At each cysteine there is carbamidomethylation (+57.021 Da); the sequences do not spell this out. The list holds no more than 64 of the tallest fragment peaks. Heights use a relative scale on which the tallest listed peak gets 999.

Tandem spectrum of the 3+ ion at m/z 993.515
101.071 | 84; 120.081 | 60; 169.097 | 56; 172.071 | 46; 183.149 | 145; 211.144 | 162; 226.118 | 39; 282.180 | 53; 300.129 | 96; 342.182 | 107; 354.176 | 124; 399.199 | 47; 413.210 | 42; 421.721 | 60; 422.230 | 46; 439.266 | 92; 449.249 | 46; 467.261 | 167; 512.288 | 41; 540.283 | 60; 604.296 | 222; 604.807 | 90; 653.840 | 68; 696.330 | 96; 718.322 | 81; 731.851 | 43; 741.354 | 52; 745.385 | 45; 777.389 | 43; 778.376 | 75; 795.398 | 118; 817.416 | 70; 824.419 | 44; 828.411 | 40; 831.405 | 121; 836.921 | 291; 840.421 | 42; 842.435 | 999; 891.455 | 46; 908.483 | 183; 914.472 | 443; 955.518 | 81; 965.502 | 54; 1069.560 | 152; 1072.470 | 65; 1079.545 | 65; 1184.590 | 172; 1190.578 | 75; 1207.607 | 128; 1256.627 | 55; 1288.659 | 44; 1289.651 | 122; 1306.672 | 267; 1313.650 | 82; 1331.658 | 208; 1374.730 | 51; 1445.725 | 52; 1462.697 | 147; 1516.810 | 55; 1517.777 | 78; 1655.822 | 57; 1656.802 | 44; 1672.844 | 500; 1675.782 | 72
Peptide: GAGPALNDVIGNQVPIMFDNLPSSSSHIK - 90%
Explained intensity: 77%
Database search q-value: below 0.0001
Order not fixed by the main ion series: G1-A5, N7-D8, P15-I16, S23-K29
Fragment matches: 101.071 is a2; 120.081 is Imm-F; 169.097 is internal PA; 172.071 is internal GN; 183.149 is internal PI-CO; 211.144 is internal PI; 226.118 is internal AGP; 282.180 is internal PAL; 300.129 is internal GNQ; 342.182 is internal PIM; 354.176 is b5; 399.199 is internal GNQV; 413.210 is y8-NH3++; 421.721 is y8++; 439.266 is a6; 449.249 is b6-H2O; 467.261 is b6; 696.330 is b8; 718.322 is internal PIMFDN; 731.851 is y13++; 745.385 is y7; 777.389 is b9-H2O; 778.376 is b9-NH3; 795.398 is b9; 824.419 is y8-H2O; 828.411 is y15-NH3++; 836.921 is y15++; 842.435 is y8; 891.455 is b10-NH3; 908.483 is b10; 955.518 is y9; 965.502 is b11; 1069.560 is y10; 1079.545 is b12; 1184.590 is y11; 1190.578 is b13-NH3; 1207.607 is b13; 1256.627 is y23++; 1288.659 is b14-H2O; 1289.651 is b14-NH3; 1306.672 is b14; 1313.650 is y12-H2O; 1331.658 is y12; 1462.697 is y13; 1516.810 is b16; 1672.844 is y15

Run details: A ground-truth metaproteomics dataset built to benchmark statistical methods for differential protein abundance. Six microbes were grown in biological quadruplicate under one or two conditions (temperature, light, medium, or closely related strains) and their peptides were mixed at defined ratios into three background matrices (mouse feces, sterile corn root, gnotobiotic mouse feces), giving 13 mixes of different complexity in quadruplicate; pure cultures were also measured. Enzyme used for proteolysis: trypsin. Spectra from Orbitrap Exploris 480, fragmentation method HCD.